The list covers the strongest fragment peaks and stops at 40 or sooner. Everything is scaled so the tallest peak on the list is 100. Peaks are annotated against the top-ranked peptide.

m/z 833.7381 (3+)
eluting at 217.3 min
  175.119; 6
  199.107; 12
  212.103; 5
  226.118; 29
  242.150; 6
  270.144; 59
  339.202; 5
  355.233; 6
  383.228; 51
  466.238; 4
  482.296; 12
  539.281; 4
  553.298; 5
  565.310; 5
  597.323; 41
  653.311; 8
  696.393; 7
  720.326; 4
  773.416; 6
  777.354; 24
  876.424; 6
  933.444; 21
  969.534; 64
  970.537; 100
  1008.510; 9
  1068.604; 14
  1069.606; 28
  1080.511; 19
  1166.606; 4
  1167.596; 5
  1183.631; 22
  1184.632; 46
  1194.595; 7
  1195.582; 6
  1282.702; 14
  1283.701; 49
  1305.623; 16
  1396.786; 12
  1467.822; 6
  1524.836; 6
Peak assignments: 175.119 = y1; 720.326 = y6; 777.354 = y7; 876.424 = y8; 933.444 = y9; 1080.511 = y10; 1305.623 = y12; 653.311 = y12++; 466.238 = b4; 565.310 = b5; 1008.510 = b10; 1194.595 = b11
Best candidate: TNHLVTVEGGWPQFGVGAEIC(cm)AR
Probability: 90%
Elemental formula: C110H167N31O34S
Calculated mass: 2498.2012 Da
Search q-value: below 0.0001
Measured neutral mass: 2498.192 Da
Residues whose order the peaks leave open: T1-L4, T6-G10, P12-Q13, A18-A22

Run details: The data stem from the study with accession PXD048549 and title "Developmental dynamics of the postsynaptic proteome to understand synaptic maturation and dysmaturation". The study's record names Callithrix jacchus and Mus musculus. Digestion of the proteins employed trypsin. Spectra were acquired by HCD fragmentation; the instrument was Q Exactive HF-X.